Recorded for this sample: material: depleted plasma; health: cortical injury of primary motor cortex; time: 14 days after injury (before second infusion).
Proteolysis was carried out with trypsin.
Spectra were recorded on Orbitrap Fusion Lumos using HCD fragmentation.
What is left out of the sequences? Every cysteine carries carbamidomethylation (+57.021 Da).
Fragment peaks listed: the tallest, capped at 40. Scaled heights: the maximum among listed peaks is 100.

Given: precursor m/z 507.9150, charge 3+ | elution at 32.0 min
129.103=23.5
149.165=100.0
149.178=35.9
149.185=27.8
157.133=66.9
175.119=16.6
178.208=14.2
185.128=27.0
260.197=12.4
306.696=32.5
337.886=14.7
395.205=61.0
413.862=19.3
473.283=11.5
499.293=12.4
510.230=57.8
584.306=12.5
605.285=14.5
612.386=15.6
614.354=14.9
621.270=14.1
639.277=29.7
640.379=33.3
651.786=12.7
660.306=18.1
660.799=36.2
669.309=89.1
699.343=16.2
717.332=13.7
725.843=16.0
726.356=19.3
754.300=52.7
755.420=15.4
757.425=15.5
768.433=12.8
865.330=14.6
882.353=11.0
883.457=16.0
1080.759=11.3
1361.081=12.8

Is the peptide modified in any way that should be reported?
None.

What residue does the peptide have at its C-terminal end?
Arginine [R].

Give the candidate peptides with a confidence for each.
* ALERGLQDEDGYR | 99%

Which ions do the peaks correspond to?
157.133 -> a2; 175.119 -> y1; 185.128 -> b2; 395.205 -> y3; 510.230 -> y4; 612.386 -> a6; 621.270 -> y5-H2O; 639.277 -> y5; 640.379 -> b6; 660.306 -> y11-H2O^2+; 660.799 -> y11-NH3^2+; 669.309 -> y11^2+; 717.332 -> y12-NH3^2+; 725.843 -> y12^2+; 754.300 -> y6; 768.433 -> b7; 865.330 -> y7-NH3; 882.353 -> y7; 883.457 -> b8

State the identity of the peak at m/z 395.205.
mz=395.205; ion=y3; description=the last 3 residues (GYR), charge 1+

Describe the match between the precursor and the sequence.
Compared with the calculated m/z (507.9146), the error amounts to +0.8 ppm.

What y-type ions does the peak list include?
y1, y3, y4, y5, y6, y7, y11 and y12.

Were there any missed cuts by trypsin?
Missed cleavages: 1; C-terminal to R4.